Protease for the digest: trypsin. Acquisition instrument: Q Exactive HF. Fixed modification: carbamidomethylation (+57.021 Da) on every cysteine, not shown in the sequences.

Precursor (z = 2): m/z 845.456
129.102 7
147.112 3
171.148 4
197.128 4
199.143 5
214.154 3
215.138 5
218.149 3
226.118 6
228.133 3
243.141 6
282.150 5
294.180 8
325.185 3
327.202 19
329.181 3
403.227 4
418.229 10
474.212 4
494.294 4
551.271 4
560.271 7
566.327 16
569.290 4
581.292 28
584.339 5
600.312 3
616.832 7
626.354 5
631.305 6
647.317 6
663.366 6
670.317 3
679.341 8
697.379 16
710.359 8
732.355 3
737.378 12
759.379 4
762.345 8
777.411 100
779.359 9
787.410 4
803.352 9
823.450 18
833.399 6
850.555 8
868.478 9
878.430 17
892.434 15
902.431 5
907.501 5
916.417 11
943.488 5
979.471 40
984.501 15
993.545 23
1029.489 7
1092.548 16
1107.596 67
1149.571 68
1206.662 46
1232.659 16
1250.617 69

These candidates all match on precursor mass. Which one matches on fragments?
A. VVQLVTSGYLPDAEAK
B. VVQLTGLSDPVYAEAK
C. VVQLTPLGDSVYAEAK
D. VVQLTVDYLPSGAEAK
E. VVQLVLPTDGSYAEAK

B, VVQLTGLSDPVYAEAK. Compare the matched b and y ions: 6 for A, 12 for B, 8 for C, 7 for D and 8 for E.

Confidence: confident, 99%
Marked peaks: 129.10 is y1-H2O, 147.11 is y1, 171.15 is a2, 197.13 is int. PV, 199.14 is b2, 215.14 is int. LT, 218.15 is y2, 228.13 is int. VQ, 327.20 is b3, 329.18 is y3-H2O, 418.23 is y4, 560.27 is int. PVYAE, 581.29 is y5, 631.31 is int. PVYAEA, 737.38 is y14-H2O++, 777.41 is y7, 787.41 is y15-NH3++, 892.43 is y8, 979.47 is y9, 1092.55 is y10, 1149.57 is y11, 1250.62 is y12